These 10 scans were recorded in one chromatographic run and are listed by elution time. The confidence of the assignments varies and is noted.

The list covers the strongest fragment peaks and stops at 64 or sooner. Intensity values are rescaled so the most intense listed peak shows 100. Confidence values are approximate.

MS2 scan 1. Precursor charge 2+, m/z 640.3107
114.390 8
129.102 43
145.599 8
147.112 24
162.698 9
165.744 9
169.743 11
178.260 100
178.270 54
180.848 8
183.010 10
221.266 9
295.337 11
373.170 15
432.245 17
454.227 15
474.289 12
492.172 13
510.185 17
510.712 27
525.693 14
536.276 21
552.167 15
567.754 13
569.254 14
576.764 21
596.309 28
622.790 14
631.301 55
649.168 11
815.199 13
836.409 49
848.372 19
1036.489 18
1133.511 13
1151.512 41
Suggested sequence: KDEAPVADGVEK plus a sodium ion in place of a proton (+21.982 Da), site not determined (confidence 0.90)
Annotation: {"129.102": "y1-H2O", "147.112": "y1", "373.170": "b3", "432.245": "y4", "454.227": "y9 2+", "567.754": "y11-NH3 2+", "569.254": "y5", "631.301": "prec-H2O 2+", "836.409": "y8", "848.372": "b8", "1036.489": "y10", "1133.511": "b11", "1151.512": "y11"}

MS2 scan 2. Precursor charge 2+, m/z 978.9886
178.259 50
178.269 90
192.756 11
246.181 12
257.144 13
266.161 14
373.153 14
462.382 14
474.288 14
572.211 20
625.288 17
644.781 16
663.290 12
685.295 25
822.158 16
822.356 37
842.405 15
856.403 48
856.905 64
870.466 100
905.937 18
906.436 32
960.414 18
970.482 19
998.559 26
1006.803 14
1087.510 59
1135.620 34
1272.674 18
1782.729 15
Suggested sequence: C(+57.02)GSLGN(-17.03)IHHKPGGGQVEVK (confidence 0.35); or other (confidence 0.65)
Annotation: {"246.181": "y2", "266.161": "HK internal", "474.288": "y4", "572.211": "b6", "685.295": "b7", "822.356": "b8", "856.403": "b17 2+", "856.905": "b17 2+ iso1", "870.466": "y9", "905.937": "b18 2+", "906.436": "b18 2+ iso1", "970.482": "prec-NH3 2+", "998.559": "y10", "1087.510": "b10", "1135.620": "y11", "1272.674": "y12"}

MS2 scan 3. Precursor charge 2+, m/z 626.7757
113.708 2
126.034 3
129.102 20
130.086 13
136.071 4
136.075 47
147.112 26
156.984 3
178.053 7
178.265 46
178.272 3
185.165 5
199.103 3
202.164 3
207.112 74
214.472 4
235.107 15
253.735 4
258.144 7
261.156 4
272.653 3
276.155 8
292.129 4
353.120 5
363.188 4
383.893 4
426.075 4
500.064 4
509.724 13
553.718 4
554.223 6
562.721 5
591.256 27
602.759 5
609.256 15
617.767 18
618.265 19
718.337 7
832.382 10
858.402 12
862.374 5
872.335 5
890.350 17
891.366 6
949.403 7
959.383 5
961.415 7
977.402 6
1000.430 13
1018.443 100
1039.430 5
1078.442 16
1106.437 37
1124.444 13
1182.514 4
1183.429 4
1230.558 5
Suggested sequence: no peptide assigned

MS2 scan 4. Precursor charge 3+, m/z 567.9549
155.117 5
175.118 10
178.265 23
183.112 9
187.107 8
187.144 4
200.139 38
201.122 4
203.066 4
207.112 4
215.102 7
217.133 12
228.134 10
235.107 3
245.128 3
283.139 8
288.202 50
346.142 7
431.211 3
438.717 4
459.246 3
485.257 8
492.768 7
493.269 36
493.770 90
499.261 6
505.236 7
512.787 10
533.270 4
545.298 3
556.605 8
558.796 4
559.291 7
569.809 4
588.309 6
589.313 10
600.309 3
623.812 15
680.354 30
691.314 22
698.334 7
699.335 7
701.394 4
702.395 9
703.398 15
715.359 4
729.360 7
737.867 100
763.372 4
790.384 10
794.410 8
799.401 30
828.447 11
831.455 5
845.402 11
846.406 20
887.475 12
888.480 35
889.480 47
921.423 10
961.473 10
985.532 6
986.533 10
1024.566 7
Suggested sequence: NLDIERPTYTNLN(-17.03)R (confidence 0.35); or NLDIERPTYTN(-17.03)LNR (confidence 0.35); or other (confidence 0.30)
Positional isomers that this scan does not fully resolve.
Annotation for the leading candidate: {"175.118": "y1", "200.139": "a2", "228.134": "b2", "499.261": "y4", "559.291": "y9 2+", "600.309": "y5", "623.812": "y10 2+", "680.354": "y11 2+", "729.360": "y12-NH3 2+", "737.867": "y12 2+", "763.372": "y6", "794.410": "y13 2+", "846.406": "y7-H2O", "961.473": "y8"}

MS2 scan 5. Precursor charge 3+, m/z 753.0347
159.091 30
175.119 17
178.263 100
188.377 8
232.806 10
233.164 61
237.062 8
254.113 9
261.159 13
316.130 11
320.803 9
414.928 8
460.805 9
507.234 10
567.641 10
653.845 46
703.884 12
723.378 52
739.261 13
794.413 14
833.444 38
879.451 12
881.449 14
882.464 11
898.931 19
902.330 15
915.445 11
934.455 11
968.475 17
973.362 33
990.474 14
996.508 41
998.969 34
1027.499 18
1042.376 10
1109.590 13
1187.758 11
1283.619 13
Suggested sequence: FIEAGQYN(+0.98)SHLYGTSVQSVR (confidence 0.75); or FIEAGQ(+0.98)YNSHLYGTSVQSVR (confidence 0.10)
Positional isomers that this scan does not fully resolve.
Annotation for the leading candidate: {"175.119": "y1", "233.164": "a2", "261.159": "b2", "833.444": "y8", "898.931": "y16 2+", "934.455": "y17 2+", "996.508": "y9", "998.969": "y18 2+", "1109.590": "y10"}

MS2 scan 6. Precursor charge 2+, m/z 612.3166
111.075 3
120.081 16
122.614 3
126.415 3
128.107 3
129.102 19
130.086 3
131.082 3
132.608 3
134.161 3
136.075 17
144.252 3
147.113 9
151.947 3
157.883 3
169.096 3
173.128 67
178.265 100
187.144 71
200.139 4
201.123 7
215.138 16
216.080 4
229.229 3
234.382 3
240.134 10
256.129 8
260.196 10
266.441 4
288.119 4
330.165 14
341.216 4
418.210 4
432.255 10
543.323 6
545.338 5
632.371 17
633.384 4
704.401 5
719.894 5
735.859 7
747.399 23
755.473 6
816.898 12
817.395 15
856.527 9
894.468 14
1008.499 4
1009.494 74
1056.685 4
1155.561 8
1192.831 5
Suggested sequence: TIDFDSLSVGR(+14.02) (confidence 0.85); or other (confidence 0.15)
Molecular formula: C53H86N14O19
Theoretical neutral mass: 1222.6194 Da
Annotation: {"120.081": "imm(F)", "187.144": "a2", "215.138": "b2", "330.165": "b3", "432.255": "y4", "545.338": "y5", "632.371": "y6", "747.399": "y7", "894.468": "y8", "1009.494": "y9"}

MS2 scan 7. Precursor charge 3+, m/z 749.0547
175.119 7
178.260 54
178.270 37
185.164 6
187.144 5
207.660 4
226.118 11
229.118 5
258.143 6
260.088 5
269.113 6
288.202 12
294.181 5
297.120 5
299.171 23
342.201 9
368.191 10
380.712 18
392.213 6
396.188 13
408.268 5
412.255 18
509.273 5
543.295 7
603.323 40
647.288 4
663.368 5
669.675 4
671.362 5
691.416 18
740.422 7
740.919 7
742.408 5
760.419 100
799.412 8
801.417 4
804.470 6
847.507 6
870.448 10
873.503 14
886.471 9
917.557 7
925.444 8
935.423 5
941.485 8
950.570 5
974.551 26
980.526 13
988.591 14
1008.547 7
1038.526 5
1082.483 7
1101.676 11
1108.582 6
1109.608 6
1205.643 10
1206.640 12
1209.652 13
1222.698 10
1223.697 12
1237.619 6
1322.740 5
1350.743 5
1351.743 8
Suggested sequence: AVQLMQQAASN(+0.98)GATLPSALSASK (confidence 0.90)
Molecular formula: C94H161N27O34S
Theoretical neutral mass: 2244.1420 Da
Annotation: {"260.088": "SN(+0.98)G internal", "299.171": "b3", "380.712": "y8 2+", "392.213": "y4", "412.255": "b4", "543.295": "b5", "663.368": "y7", "742.408": "y8-H2O", "760.419": "y8", "799.412": "b7", "870.448": "b8", "873.503": "y9", "941.485": "b9", "974.551": "y10"}

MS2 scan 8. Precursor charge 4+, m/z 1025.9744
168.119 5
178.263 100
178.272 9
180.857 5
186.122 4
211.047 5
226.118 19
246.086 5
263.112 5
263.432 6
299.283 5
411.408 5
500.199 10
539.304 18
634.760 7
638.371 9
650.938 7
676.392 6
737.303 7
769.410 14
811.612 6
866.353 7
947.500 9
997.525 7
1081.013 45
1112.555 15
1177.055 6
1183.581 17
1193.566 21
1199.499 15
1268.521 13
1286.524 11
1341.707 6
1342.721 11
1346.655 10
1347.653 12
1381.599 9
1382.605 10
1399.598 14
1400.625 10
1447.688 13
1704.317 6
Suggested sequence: AAEPNN(+0.98)HTEYASIQTSPQPASEDTLTYADLDMVHLNR (confidence 0.40); or AAEPN(+0.98)NHTEYASIQTSPQPASEDTLTYADLDMVHLNR (confidence 0.40); or other (confidence 0.20)
Positional isomers that this scan does not fully resolve.
Annotation for the leading candidate: {"226.118": "PQ internal", "500.199": "PASED internal", "539.304": "y4", "634.760": "b12-H2O 2+", "638.371": "y5", "769.410": "y6", "997.525": "y8", "1081.013": "y19 2+", "1112.555": "y9", "1183.581": "y10", "1193.566": "y21 2+", "1199.499": "b11", "1268.521": "b12-H2O", "1286.524": "b12", "1346.655": "y11", "1347.653": "y11 iso1", "1381.599": "b13-H2O", "1382.605": "b13-NH3", "1399.598": "b13", "1447.688": "y12"}

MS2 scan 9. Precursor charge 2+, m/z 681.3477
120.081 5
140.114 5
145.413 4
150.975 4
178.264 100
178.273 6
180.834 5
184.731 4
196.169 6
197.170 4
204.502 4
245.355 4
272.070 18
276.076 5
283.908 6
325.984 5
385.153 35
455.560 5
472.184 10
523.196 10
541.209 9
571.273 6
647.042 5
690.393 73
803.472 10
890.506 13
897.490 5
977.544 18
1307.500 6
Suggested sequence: C(+57.02)Q(-17.03)LSSLPGTIFR (confidence 0.40); or other (confidence 0.60)
Annotation: {"120.081": "imm(F)", "272.070": "b2", "385.153": "b3", "472.184": "b4", "541.209": "b5-H2O", "690.393": "y6", "803.472": "y7", "890.506": "y8", "977.544": "y9"}

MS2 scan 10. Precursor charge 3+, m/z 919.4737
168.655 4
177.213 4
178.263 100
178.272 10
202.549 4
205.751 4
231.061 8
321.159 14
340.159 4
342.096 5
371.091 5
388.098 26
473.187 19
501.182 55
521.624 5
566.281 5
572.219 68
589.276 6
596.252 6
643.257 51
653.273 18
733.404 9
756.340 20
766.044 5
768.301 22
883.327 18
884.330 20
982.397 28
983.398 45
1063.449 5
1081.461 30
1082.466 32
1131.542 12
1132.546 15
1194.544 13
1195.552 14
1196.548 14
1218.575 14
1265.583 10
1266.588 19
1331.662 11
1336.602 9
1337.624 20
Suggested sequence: AAPYWITAPQNLVLSPGEDGTLIC(+57.02)R(+14.02) (confidence 0.25); or AAPYWITAPQNLVLSPGED(+14.02)GTLIC(+57.02)R (confidence 0.05); or AAPYWITAPQNLVLSPGE(+14.02)DGTLIC(+57.02)R (confidence 0.05); or other (confidence 0.65)
Positional isomers that this scan does not fully resolve.
Annotation for the leading candidate: {"566.281": "y10 2+", "589.276": "b5", "733.404": "y6", "1131.542": "y10", "1132.546": "y10 iso1", "1218.575": "y11", "1331.662": "y12"}

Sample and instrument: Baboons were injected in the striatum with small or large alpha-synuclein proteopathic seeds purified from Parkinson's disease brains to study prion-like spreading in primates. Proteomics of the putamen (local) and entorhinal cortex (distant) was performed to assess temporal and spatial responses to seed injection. Conditions of this sample: organism: Papio (baboon). Digested with trypsin. Run on Orbitrap Fusion Lumos, fragmented with HCD.